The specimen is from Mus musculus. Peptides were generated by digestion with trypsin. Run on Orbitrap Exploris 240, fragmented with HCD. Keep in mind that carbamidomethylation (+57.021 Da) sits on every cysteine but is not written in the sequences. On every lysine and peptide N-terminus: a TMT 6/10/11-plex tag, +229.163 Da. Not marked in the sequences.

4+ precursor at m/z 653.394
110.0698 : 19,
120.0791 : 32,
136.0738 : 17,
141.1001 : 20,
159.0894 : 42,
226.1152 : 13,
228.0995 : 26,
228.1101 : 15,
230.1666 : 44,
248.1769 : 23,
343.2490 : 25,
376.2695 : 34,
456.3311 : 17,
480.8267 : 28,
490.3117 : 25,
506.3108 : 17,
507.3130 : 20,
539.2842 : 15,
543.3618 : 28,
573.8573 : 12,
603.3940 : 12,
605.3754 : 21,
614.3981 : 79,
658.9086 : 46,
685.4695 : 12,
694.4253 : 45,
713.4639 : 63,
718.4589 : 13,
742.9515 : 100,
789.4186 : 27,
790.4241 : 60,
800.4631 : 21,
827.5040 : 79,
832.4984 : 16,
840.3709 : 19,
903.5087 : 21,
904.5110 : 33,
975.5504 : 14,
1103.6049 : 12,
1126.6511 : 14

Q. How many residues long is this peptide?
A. The peptide has 19 residues.

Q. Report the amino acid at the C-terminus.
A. Lysine, written K.

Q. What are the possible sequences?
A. LLSAVNLADPAGLADKLNK
Probability correct: 0.99

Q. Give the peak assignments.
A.
742.95: y10++
827.50: b6+
614.40: b4+
713.46: b5+
658.91: y8++
694.43: y9++
230.17: tag ion
376.27: y1+
480.83: y4++
543.36: b3+
490.31: y2+
343.25: b1+
800.46: y11++
456.33: b2+
1126.65: b9+
226.12: int(PAG)
573.86: y6++
603.39: y3+
685.47: a5+